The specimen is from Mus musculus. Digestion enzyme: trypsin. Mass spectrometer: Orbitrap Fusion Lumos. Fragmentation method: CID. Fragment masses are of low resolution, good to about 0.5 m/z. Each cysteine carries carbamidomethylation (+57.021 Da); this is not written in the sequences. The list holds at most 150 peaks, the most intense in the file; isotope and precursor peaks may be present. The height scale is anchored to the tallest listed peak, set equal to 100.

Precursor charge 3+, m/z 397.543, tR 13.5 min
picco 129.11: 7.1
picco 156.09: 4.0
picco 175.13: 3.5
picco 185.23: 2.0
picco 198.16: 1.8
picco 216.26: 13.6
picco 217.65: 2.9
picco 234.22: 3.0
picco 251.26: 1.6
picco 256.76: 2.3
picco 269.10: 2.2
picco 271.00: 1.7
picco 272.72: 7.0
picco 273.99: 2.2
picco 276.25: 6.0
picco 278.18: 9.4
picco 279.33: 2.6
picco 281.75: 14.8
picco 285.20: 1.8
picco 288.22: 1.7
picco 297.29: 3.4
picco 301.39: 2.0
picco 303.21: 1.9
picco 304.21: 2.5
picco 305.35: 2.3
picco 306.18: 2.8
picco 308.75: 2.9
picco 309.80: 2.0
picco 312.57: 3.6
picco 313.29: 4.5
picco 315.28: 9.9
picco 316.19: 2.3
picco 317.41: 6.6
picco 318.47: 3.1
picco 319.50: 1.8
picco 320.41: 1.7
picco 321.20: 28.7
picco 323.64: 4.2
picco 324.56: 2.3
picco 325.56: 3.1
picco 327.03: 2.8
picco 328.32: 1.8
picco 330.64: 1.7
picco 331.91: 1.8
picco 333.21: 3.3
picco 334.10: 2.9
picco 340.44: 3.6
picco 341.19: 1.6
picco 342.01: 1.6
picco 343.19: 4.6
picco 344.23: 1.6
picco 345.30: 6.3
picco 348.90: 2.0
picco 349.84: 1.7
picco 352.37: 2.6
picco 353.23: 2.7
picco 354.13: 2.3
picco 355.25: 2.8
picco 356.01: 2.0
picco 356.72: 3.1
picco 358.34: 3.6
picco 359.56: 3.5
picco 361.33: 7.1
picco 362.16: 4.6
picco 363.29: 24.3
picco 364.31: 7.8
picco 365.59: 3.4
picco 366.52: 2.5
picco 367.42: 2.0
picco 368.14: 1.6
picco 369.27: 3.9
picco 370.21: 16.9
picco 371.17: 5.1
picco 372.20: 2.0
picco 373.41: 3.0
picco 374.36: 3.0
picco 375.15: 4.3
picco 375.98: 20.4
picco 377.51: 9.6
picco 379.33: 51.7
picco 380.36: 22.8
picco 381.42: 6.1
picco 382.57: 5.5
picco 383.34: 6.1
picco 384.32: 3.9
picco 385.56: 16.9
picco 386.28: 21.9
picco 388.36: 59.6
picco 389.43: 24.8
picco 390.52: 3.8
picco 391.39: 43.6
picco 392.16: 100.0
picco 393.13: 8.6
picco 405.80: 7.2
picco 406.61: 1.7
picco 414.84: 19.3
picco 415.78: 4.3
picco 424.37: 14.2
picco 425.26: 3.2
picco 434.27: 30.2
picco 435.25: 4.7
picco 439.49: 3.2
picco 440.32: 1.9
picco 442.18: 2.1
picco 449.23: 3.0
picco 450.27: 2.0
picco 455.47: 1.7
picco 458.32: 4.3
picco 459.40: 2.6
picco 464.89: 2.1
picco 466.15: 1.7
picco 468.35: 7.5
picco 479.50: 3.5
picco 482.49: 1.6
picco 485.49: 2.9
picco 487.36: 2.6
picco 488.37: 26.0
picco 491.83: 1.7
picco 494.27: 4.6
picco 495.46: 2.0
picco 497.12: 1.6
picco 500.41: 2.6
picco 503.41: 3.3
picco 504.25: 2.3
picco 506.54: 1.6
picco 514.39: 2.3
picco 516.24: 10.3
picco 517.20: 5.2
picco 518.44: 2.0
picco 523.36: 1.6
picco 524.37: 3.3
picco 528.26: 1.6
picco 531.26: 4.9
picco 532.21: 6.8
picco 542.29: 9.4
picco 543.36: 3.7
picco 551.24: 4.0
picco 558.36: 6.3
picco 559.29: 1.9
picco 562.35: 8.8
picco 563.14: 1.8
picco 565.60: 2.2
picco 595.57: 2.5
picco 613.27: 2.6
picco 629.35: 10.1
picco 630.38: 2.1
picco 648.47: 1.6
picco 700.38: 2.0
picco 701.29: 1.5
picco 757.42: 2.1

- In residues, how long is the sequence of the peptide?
  Its length is 12 residues.

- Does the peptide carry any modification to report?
  No, none to report.

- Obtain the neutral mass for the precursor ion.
  From (m/z − 1.00728) × 3 we get 1189.607 Da.

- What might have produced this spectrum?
  SKPSSAAQASTR - confident, 99%

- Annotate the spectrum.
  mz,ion
379.33,b8++
391.39,parent-H2O+++
434.27,y4+
488.37,y10++
363.29,y3+
414.84,b9++
370.21,b8-H2O++
281.75,y5++
216.26,b2+
629.35,b7+
315.28,b7++
562.35,y5+
364.31,y3+ isotope
558.36,b6+
276.25,y2+
435.25,y4+ isotope
313.29,b3+
175.13,y1+
487.36,b5+
630.38,b7+ isotope
757.42,b8+
559.29,b6+ isotope

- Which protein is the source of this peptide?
  Neurabin-1 (Ppp1r9a, H3BJD6), residues 1070 to 1081.

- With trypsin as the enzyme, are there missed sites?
  Count: 0.

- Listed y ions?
  y1, y2, y3, y4, y5 and y10.